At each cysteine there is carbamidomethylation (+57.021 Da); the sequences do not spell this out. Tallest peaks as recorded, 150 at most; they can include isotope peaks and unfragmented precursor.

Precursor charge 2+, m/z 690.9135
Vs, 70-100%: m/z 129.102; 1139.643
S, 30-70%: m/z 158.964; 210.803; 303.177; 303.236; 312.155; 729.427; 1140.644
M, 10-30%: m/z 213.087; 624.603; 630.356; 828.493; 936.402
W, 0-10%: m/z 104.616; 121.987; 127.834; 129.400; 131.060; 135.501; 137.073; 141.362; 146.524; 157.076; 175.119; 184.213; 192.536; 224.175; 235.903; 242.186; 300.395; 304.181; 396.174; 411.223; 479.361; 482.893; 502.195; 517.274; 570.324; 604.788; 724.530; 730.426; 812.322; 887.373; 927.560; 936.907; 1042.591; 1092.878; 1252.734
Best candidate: KLPDVVVIVDQR
Confidence in the match: near certain
Other contenders: none
Modified residues: none | Chemical formula: C62H109N17O18 | Theoretical neutral mass: 1379.8136 Da | Mass error: -0.9 ppm | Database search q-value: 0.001 | Protein: Small ribosomal subunit protein uS2 (rpsB, P74071) | Position in protein: 156-167 | Species: Synechocystis sp.
Interpreted peaks:
175.119  y1
213.087  internal PD
224.175  b2-18
242.186  b2
303.177  y2
304.181  y2 iso1
312.155  internal PDV
411.223  internal PDVV
517.274  y4
570.324  y10(2+)
630.356  y5
729.427  y6
730.426  y6 iso1
828.493  y7
927.560  y8
1042.591  y9
1139.643  y10
1140.644  y10 iso1
1252.734  y11

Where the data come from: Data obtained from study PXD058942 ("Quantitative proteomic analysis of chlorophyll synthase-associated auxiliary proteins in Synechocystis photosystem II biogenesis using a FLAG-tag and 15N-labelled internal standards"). Sample from Synechocystis sp. PCC 6803. The protease used was trypsin. Measured on Q Exactive HF.